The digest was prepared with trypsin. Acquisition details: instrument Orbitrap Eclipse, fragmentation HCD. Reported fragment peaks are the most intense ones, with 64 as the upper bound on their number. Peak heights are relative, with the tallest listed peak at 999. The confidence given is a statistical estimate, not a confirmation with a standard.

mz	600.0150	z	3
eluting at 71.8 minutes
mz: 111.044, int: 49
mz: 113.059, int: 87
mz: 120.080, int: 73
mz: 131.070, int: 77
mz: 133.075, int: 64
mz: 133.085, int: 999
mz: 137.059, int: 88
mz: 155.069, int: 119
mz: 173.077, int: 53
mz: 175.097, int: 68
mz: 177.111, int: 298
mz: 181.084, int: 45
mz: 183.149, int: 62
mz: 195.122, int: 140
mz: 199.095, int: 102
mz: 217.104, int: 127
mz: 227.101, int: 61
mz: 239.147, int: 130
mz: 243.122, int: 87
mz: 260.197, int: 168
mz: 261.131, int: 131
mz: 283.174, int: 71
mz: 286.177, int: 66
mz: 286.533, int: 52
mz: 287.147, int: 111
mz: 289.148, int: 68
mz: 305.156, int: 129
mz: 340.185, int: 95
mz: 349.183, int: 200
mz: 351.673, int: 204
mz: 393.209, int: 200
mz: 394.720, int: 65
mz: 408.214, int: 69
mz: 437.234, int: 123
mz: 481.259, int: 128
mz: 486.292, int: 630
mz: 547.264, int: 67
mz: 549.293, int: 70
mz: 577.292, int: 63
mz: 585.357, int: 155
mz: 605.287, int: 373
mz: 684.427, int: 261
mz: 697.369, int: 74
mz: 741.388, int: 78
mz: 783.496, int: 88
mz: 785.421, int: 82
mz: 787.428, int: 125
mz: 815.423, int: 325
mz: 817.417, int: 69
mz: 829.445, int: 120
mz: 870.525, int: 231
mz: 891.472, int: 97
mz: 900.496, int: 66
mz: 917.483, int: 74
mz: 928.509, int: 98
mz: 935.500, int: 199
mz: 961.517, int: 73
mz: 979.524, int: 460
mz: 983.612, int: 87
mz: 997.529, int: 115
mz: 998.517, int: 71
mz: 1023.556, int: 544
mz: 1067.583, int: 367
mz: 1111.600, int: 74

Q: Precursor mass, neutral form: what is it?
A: The calculation (m/z − 1.00728) × 3 returns 1797.023 Da.

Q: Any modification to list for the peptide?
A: No reportable modification.

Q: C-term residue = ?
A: Lysine, i.e. K.

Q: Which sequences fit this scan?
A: YRPGMPILSVVVPEIK
Probability: 99%

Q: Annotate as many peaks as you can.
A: y2 at 260.197; y3^2 at 195.122; y4 at 486.292; y5 at 585.357; y6 at 684.427; y7 at 783.496; y8 at 870.525; y9 at 983.612; b5 at 605.287; b6^2 at 351.673; b7 at 815.423; b7^2 at 408.214; b8 at 928.509; b9-H2O at 997.529; b9-NH3 at 998.517; b10-NH3^2 at 549.293; a5 at 577.292; a7 at 787.428; internal-SVV at 286.177; internal-PEI at 340.185

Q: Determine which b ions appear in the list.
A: b5, b6, b7 and b8.

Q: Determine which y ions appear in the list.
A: y2, y3, y4, y5, y6, y7, y8 and y9.

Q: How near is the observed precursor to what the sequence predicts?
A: With a calculated m/z of 600.0147, the error comes to +0.5 ppm.

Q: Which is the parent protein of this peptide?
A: Pyruvate kinase (AXX17_At5g55530, A0A178UH02), residues 402 to 417.